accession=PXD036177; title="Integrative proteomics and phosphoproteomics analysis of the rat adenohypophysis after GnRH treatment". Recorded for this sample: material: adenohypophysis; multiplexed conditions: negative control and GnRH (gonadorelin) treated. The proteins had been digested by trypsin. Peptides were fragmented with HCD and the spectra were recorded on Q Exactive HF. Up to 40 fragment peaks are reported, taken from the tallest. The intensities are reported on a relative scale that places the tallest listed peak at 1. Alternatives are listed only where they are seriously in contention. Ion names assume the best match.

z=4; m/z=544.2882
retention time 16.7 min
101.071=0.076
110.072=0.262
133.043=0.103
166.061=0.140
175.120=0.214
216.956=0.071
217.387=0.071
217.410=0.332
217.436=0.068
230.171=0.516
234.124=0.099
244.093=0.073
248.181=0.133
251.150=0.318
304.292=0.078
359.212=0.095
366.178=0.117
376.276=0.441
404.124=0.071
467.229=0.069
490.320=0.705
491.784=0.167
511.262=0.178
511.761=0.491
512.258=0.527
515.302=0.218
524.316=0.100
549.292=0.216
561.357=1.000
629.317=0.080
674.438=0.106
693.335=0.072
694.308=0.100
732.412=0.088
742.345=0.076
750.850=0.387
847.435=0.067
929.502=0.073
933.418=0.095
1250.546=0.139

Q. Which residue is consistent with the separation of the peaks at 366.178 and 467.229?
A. The peaks are 101.051 apart, matching threonine (T) with residue mass 101.048.

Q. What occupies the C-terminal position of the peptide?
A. Lysine, written K.

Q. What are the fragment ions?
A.
376.276,y1 +K[TMT6plex]
490.320,y2 +N
561.357,y3 +A
674.438,y4 +I
251.150,b2 +IH
366.178,b3 +D
467.229,b4 +T
491.784,b7++ +TGK[TMT6plex]
549.292,b8++ +D
629.317,b9++ +C[Carbamidomethyl]
693.335,b10++ +Q
750.850,b11++ +D
742.345,b11-NH3++
244.093,internal-QD
404.124,internal-DC[Carbamidomethyl]Q
101.071,imm. Q
110.072,imm. H
133.043,imm. C(cam)
230.171,intact tag

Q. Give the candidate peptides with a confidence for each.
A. IHDTTGK[TMT6plex]DC[Carbamidomethyl]QDIANK[TMT6plex]
Confidence in the match: 0.99
Alternatives: none close